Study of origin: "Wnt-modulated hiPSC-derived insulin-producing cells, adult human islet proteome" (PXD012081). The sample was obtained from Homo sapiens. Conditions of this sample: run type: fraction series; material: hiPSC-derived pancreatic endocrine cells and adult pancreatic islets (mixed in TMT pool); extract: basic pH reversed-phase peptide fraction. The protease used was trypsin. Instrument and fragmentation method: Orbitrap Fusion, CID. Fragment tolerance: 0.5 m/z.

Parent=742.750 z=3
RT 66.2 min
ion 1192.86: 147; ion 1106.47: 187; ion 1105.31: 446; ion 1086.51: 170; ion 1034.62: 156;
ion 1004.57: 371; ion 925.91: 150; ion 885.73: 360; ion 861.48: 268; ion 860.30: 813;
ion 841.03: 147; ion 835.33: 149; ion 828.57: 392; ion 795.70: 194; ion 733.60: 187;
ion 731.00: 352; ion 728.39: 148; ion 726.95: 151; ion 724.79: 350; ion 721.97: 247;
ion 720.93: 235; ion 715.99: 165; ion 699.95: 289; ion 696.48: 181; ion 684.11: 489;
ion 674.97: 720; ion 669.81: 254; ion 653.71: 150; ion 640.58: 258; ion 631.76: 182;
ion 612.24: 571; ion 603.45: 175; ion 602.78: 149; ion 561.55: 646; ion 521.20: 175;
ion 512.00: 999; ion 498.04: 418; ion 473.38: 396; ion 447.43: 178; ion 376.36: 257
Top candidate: [TMT6plex]-AVVITDGHVTGSPC[Carbamidomethyl]GGIK[TMT6plex] (99%)
PTMs: a TMT 6/10/11-plex tag on the N-terminus, carbamidomethylation on C14 and a TMT 6/10/11-plex tag on K18
Molecular formula: C91[13C]8H166N24[15N]2O29S
Share of listed intensity explained: 57%
Backbone bonds with an ion: 10 of 17
From protein: Collagen alpha-2(VI) chain (COL6A2, P12110)
Location: 157-174
Protein's organism: Homo sapiens
Precursor neutral mass: 2225.228 Da
Stretches of unproven order: A1-D6, P13-C14, G16-I17
Assignments: y_1 376.36, b_8^2 512.00, b_9^2 561.55, y_10^2 or b_10-18^2 602.78, y_4 603.45, b_10^2 or b_4 612.24, b_11^2 640.58, b_12-18^2 674.97, b_12^2 684.11, y_12^2 699.95, b_6 828.57, b_15^2 841.03, y_6 860.30, y_6+i 861.48, b_7 885.73, b_17^2 925.91, y_8 1004.57